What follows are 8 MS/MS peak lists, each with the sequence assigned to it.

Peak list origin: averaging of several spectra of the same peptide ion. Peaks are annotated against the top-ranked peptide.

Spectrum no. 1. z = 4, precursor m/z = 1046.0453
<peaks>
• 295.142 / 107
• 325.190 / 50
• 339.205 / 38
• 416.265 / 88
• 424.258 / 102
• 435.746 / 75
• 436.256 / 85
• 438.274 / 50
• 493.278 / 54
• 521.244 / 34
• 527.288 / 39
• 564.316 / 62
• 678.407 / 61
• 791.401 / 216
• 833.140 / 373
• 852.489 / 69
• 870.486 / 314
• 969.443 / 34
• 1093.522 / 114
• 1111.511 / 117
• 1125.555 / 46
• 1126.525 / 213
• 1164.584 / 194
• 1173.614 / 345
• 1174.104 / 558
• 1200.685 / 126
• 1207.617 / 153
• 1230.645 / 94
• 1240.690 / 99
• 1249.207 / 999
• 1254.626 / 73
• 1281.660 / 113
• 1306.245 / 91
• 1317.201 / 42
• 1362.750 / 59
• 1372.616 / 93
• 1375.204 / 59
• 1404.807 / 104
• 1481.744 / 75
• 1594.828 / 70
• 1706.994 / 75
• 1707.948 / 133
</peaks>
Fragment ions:
mz,ion
1249.207,y22^2+
833.140,y22^3+
791.401,y6
1126.525,y9
1707.948,y14
1200.685,y21^2+
1111.511,b11
1093.522,b11-H2O
1404.807,y25^2+
1240.690,y22-NH3^2+
1230.645,y33^3+
416.265,y3
436.256,int(PPLQ)
1481.744,y12
1254.626,y10
1594.828,y13
564.316,int(PPLQGA)
493.278,int(PPLQG)
339.205,int(PLQ)
969.443,b9
Assignment: IFSGSYAENAAFN[+0.9840]PTLPPLQGALILLNLKGYDYPDIQR
Match confidence: fairly high, 85%
Mods: deamidation on N13

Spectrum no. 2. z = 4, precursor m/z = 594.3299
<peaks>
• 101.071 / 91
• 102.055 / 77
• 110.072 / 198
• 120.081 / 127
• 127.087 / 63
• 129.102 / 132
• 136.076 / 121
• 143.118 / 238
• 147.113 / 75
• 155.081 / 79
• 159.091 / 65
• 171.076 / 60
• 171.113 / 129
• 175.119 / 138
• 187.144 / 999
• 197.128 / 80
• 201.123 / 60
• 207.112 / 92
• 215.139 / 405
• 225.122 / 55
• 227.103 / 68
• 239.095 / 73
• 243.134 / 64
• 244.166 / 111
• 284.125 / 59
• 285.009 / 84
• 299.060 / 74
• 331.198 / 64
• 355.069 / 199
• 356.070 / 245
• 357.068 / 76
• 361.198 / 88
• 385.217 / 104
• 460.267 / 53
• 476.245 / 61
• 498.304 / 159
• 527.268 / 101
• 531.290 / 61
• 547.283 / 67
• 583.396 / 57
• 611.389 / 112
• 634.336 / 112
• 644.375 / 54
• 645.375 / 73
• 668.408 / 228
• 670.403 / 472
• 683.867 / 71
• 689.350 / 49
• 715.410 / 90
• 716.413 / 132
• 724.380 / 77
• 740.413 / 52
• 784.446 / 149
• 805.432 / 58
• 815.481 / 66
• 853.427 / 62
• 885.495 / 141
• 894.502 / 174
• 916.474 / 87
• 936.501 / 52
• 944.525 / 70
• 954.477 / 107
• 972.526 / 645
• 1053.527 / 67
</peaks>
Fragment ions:
mz,ion
668.408,b6
110.072,imm H
894.502,b8
498.304,b4
129.102,y1-H2O
611.389,b5
244.166,y2
385.217,b3
102.055,imm E
147.113,y1
331.198,y3
127.087,b2-NH3^2+
805.432,y14^2+
583.396,a5
689.350,y6
Assignment: IRDIIGPELVTLHN[+0.9840]LKDDSPK
Match confidence: high, 99%
Mods: deamidation on N14

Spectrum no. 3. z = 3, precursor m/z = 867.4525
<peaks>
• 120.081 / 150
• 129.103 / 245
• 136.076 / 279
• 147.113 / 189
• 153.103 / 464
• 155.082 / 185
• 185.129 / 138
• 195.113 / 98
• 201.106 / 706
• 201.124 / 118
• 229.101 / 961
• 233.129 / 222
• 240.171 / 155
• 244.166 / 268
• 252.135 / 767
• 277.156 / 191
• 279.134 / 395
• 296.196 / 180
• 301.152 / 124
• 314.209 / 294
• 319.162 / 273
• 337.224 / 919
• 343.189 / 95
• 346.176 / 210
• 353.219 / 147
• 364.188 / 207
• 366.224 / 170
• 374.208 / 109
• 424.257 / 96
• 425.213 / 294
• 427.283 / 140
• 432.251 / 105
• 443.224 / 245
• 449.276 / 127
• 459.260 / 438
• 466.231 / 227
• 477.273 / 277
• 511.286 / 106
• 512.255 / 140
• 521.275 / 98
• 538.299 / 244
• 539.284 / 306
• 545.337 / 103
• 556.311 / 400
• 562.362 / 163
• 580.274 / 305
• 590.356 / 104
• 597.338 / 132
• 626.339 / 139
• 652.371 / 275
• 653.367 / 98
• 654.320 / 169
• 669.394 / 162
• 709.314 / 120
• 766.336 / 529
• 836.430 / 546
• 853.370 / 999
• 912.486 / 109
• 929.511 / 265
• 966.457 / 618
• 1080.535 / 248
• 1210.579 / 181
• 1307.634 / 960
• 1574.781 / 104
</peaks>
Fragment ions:
mz,ion
853.370,y8
229.101,int(PM)
1307.634,y12
252.135,int(PPG)
201.106,int(PM-CO)
966.457,y9
836.430,y16^2+
766.336,y7
556.311,b6
539.284,b6-NH3
580.274,y5
314.209,int(LLS)
136.076,imm Y
652.371,b7-NH3
319.162,y3
929.511,b9
129.103,y1-H2O
538.299,b6-H2O
466.231,y4
147.113,y1
155.082,int(PG)
1210.579,y11
296.196,int(LLS-H2O)
654.320,y12^2+
669.394,b7
120.081,imm F
512.255,int(PYPPG)
185.129,b2
301.152,y3-H2O
709.314,y6
201.124,int(LS)
912.486,b9-NH3
374.208,int(IPY)
1574.781,y15
195.113,int(PP)
653.367,b7-NH3 13C
Assignment: IAANSVIPYPPGIPMLLSGENFGDK
Match confidence: high, 99%
Mods: none

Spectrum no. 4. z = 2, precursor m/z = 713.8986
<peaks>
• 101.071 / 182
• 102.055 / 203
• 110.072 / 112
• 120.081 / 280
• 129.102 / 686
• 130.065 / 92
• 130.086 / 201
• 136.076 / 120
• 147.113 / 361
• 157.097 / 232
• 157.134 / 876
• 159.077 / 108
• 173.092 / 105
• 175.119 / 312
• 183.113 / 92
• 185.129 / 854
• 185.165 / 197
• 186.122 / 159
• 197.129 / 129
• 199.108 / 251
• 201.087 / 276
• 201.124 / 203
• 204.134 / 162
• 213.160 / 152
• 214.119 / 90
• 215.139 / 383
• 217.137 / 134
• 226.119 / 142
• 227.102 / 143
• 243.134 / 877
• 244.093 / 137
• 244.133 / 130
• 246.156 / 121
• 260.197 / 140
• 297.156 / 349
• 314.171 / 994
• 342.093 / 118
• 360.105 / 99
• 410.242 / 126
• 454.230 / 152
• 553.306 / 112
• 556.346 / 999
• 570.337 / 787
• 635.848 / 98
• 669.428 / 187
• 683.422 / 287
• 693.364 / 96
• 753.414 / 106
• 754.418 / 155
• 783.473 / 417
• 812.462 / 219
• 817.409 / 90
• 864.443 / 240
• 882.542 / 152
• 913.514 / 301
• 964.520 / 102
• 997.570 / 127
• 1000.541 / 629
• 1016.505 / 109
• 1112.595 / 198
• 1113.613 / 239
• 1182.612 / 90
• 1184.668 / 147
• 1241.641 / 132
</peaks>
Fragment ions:
mz,ion
314.171,b3
243.134,b2
570.337,y5
1000.541,y9
215.139,a2
297.156,int(PAQ)
175.119,y1
913.514,y8
683.422,y6
812.462,y7
102.055,imm E
101.071,imm Q
1184.668,y11
244.133,b2 13C
410.242,int(IPAQ)
553.306,y5-NH3
Assignment: IEALSTEIPAQVR
Match confidence: high, 99%
Mods: none

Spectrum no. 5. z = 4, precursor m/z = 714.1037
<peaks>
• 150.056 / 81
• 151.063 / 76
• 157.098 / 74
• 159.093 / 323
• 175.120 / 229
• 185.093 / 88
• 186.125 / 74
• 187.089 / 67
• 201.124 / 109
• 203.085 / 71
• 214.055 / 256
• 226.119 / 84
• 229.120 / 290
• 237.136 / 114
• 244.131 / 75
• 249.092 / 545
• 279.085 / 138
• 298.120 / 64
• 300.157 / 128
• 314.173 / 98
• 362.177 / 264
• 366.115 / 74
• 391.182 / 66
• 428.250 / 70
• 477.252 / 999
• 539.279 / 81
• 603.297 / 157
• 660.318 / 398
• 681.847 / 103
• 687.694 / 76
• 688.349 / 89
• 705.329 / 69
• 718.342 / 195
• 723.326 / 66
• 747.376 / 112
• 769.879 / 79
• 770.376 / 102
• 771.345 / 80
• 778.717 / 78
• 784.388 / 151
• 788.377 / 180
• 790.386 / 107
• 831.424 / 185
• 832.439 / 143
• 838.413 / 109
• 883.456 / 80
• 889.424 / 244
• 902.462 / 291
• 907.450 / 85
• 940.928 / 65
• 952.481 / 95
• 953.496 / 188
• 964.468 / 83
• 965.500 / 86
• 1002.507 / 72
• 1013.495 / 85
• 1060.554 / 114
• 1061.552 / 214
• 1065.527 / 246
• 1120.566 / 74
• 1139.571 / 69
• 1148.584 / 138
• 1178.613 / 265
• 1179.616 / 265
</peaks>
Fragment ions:
mz,ion
477.252,y8^2+
159.093,imm W
229.120,b2
1178.613,b10
1179.616,b10 13C
175.120,y1
953.496,y8
603.297,y10^2+
300.157,b3
747.376,y19^3+
201.124,a2
838.413,y14^2+
770.376,y13^2+ 13C
688.349,y12^2+
1013.495,y17^2+
769.879,y13^2+
1120.566,y19^2+
428.250,int(TLVN)
Assignment: IDAWQTLVNHHYGLHDPNAPENRR
Match confidence: fairly high, 90%
Mods: none

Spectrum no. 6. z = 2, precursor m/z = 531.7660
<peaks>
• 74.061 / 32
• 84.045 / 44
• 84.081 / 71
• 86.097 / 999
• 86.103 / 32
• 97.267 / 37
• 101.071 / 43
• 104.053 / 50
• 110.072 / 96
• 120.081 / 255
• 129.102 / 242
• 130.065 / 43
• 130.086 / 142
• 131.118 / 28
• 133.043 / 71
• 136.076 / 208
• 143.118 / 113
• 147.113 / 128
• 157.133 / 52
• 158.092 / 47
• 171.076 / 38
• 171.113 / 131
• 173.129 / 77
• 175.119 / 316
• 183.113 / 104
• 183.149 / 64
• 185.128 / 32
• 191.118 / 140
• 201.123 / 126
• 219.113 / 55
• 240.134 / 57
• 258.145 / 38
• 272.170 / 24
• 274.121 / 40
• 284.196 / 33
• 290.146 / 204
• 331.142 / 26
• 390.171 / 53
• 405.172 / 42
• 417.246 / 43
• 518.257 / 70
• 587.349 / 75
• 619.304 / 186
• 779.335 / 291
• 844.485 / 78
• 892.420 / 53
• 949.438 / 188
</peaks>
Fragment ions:
mz,ion
86.097,imm L/I
175.119,y1
779.335,y6
290.146,y2
949.438,y8
619.304,y5
171.113,b2
143.118,a2
133.043,imm C(cam)
518.257,y4
390.171,y6^2+
892.420,y7
158.092,y1-NH3
405.172,y3
274.121,int(IC[+57.0215])
284.196,b3
74.061,imm T
331.142,int(GIC[+57.0215])
Assignment: IGIC[+57.0215]TLDDR
Match confidence: high, 99%
Mods: carbamidomethylation on C4

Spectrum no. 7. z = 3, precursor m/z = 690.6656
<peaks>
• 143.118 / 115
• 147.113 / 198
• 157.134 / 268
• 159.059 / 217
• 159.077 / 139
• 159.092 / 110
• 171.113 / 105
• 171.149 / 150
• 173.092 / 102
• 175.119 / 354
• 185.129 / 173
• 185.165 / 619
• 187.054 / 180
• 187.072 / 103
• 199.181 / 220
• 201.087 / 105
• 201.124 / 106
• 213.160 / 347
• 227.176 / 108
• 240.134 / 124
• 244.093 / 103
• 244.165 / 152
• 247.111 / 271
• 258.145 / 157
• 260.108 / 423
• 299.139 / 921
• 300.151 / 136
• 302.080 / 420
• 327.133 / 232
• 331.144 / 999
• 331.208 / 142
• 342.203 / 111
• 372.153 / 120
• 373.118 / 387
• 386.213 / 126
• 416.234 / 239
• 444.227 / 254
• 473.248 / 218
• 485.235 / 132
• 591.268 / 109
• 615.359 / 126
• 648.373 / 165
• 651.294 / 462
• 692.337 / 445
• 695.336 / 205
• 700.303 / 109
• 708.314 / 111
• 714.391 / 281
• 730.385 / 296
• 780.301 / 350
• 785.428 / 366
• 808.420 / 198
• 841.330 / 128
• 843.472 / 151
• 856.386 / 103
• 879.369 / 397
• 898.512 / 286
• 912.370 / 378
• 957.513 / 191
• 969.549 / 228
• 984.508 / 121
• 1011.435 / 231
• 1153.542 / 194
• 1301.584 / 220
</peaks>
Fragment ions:
mz,ion
185.165,a2
651.294,y12^2+
175.119,y1
213.160,b2
1301.584,y12
708.314,y13^2+
342.203,b3
591.268,y5
856.386,y7
Assignment: IVEALENPGGAYQHNGMNR
Match confidence: fairly high, 90%
Mods: none

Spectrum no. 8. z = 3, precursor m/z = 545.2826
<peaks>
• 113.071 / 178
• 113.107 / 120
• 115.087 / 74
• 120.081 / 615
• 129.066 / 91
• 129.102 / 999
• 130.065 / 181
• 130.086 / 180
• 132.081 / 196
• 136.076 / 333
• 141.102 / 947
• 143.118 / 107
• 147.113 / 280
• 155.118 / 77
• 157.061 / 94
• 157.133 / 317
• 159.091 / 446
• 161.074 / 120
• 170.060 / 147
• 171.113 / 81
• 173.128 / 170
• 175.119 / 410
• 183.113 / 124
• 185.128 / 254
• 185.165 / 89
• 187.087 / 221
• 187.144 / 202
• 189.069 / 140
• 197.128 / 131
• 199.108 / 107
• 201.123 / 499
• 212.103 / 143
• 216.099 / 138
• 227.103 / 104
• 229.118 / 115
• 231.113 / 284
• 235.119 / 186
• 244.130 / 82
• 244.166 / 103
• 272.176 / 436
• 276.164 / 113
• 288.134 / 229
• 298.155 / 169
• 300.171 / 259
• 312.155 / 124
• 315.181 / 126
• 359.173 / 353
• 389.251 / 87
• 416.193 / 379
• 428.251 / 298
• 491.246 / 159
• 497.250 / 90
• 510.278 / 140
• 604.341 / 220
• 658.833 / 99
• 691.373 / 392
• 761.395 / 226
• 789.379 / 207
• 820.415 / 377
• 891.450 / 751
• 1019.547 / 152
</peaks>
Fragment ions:
mz,ion
891.450,y9
159.091,imm W
272.176,a2
175.119,y1
691.373,y7
820.415,y8
300.171,b2
604.341,y6
1019.547,y10
510.278,y10^2+
216.099,int(GGT)
276.164,y2
658.833,y12-H2O^2+
389.251,y3
Assignment: IWEWKAESGGTITR
Match confidence: high, 99%
Mods: none

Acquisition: Sampled organism(s): Escherichia coli. Fragment ions were generated by HCD.